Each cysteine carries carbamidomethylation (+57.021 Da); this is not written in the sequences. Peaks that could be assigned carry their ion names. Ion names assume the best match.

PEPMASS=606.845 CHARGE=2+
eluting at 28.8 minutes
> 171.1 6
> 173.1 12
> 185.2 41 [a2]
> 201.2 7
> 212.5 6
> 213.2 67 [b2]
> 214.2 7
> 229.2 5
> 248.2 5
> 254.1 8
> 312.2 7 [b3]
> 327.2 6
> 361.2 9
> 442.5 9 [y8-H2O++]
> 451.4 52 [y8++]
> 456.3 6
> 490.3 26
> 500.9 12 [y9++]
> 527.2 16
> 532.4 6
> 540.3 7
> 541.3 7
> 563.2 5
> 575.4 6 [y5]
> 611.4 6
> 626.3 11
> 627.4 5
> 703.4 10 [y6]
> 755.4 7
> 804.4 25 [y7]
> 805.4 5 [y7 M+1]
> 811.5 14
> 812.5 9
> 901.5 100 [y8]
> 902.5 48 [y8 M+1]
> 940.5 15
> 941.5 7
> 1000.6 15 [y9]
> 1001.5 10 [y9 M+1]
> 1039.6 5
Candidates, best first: {"VLVPTQEAVEK": "99%"}
Modifications: none
Elemental formula: C54H93N13O18
Theoretical neutral mass: 1211.6762 Da
Share of listed intensity explained: 64%
Cleavages seen: 5 of 10
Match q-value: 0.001

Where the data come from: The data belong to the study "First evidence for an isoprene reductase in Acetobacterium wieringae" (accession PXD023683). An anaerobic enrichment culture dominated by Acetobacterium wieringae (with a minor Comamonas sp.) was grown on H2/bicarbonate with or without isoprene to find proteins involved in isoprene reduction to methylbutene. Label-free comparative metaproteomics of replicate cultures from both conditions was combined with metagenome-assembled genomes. Conditions of this sample: organism: enrichment culture (Acetobacterium wieringae and Comamonas sp.); material: cells; medium: H2/bicarbonate minimal medium; treatment: isoprene; time: 10 days. Enzyme used for proteolysis: trypsin. Tandem mass spectra were obtained on Orbitrap Fusion Lumos by means of HCD fragmentation. Fragment masses are of low resolution, good to about 0.5 m/z.